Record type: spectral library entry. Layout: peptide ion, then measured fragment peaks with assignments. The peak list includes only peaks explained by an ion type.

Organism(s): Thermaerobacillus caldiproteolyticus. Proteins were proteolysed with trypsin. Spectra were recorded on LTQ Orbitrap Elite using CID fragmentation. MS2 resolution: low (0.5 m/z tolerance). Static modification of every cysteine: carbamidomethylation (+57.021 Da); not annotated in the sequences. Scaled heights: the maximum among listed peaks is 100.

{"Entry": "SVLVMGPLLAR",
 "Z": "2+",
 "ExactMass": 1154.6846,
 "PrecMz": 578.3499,
 "Mz": [187.1, 246.2, 300.2, 359.4, 371.3, 381.2, 399.3, 400.4, 454.3, 485.5, 502.3, 512.3, 530.3, 531.4, 559.4, 626.5, 627.5, 757.5, 758.5, 856.6, 857.6, 910.7, 969.7, 970.7],
 "I": [8, 5, 24, 3, 8, 8, 36, 6, 4, 38, 6, 16, 36, 8, 2, 100, 27, 85, 29, 24, 11, 5, 13, 5],
 "label": ["b(2)", "y(2)", "b(3)", "y(3)", "a(4)", "b(4)-H2O", "b(4)", "b(4) isotope", "y(4)-H2O", "y(9)++", "a(5)", "b(5)-H2O", "b(5)", "b(5) isotope", "a(6)", "y(6)", "y(6) isotope", "y(7)", "y(7) isotope", "y(8)", "y(8) isotope", "b(9)", "y(9)", "y(9) isotope"]}
ID confidence: firm, 99%